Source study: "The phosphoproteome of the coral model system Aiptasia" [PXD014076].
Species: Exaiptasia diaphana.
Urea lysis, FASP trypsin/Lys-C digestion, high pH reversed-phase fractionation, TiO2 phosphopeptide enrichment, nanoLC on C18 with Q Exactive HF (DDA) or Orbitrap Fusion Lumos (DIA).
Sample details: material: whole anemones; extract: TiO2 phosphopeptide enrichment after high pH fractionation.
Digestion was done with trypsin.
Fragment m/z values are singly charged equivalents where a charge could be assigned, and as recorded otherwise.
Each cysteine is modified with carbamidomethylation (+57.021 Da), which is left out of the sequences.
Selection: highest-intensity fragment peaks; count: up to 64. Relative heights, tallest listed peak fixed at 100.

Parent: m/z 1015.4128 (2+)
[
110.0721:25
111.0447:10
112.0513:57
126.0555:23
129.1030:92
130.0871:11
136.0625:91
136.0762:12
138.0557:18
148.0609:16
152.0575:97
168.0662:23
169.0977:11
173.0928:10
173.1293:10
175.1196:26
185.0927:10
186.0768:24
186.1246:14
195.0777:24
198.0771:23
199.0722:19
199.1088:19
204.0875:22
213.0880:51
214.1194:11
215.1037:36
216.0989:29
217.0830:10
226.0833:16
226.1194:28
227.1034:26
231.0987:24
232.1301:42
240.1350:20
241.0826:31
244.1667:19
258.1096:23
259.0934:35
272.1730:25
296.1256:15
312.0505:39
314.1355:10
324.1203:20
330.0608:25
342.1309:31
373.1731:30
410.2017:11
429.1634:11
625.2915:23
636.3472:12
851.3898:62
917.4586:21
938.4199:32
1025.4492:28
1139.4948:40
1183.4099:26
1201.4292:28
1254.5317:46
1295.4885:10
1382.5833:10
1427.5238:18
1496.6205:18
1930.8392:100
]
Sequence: ETESSNQDNSSPESQGVNV + a sodium ion in place of a proton (+21.982 Da) (site open)
Estimated probability: 90%
Fragment annotation: y8 = 851.3898; b2-H2O = 213.0880; y12 = 1254.5317; y2 = 232.1301; y11 = 1139.4948; y2-NH3 = 215.1037; y9 = 938.4199; b3-H2O = 342.1309; y10 = 1025.4492; b2 = 231.0987; b13 = 1427.5238; y14 = 1496.6205; b4-H2O = 429.1634; y2-H2O = 214.1194; y13 = 1382.5833